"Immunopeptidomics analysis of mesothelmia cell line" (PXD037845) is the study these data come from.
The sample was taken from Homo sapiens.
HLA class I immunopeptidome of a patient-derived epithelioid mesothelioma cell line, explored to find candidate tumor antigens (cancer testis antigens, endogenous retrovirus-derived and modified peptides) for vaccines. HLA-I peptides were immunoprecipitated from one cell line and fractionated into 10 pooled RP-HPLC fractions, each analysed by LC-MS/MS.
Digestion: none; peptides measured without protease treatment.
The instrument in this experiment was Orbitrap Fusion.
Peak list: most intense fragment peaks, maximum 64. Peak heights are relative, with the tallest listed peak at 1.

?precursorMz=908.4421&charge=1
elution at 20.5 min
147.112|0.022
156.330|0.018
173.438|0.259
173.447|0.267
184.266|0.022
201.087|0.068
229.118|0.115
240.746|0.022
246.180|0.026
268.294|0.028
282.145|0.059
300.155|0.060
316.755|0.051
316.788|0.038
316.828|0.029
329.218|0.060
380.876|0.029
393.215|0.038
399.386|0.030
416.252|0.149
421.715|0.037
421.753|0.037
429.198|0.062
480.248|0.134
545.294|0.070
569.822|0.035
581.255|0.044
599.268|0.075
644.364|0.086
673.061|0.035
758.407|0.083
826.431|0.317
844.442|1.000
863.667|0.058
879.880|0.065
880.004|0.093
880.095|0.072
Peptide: EAVESM[Oxidation]VK
Reliability: 90%
Lower-ranked matches: none in contention
Modifications: oxidation on M6
Calculated mass: 907.4321 Da
Error: +3.0 ppm
Matched intensity: 50%
Bond coverage: 6 of 7
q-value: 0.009
Protein match: Protein FAM136A (FAM136A, Q96C01)
Protein positions: 11-18
Identified fragments:
147.11,y1 +K
246.18,y2 +V
393.22,y3 +M[Oxidation]
480.25,y4 +S
201.09,b2 +EA
300.16,b3 +V
429.20,b4 +E
329.22,y3-CH4SO
416.25,y4-CH4SO
545.29,y5-CH4SO
644.36,y6-CH4SO
599.27,b6-CH4SO
844.44,precursor-CH4SO